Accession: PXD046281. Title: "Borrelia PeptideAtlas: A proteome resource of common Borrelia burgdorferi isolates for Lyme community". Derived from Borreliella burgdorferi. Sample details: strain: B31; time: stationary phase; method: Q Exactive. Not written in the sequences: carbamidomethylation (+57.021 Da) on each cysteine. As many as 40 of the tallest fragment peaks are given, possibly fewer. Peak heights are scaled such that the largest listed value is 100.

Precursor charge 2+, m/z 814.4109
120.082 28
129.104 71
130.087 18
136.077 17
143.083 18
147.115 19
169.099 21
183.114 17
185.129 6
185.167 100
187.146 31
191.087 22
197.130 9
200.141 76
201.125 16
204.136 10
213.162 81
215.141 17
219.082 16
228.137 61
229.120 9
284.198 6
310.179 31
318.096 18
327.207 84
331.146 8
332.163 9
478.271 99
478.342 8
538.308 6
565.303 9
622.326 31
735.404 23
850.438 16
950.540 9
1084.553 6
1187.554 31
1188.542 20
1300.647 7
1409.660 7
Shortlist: unknown